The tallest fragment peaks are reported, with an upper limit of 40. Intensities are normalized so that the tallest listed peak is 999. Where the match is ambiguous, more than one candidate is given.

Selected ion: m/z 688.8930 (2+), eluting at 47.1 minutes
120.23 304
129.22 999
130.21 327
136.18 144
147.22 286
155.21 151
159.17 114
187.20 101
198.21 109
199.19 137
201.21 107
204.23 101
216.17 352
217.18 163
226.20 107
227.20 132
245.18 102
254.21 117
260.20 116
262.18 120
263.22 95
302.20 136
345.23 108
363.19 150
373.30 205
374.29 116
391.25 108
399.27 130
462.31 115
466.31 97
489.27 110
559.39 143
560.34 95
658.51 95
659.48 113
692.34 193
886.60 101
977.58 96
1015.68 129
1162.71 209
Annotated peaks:
* 147.22 = y1
* 260.20 = y2
* 373.30 = y3
* 559.39 = y5
* 658.51 = y6
* 216.17 = b2
* 363.19 = b3
* 129.22 = y1-H2O
* 198.21 = b2-H2O
* 199.19 = b2-NH3
* 345.23 = b3-H2O
* 120.23 = immonium F
ID: SKFENLVADLIK
How sure: 99%
Mods: none
Elemental formula: C63H105N15O19
Theoretical neutral mass: 1375.7711 Da
Mass error: +0.2 ppm
Cleavages seen: 7 of 11
Residues whose order the peaks leave open: S1-K2, E4-L6, A8-D9

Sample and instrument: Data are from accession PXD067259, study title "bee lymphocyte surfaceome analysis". Species of origin: Apis mellifera. Recorded for this sample: material: hemocytes; extract: cell-surface tryptic shaving peptides. Protease for the digest: trypsin. Instrument and fragmentation method: Orbitrap Exploris 240, HCD. Fragment m/z values are accurate only to about 0.5.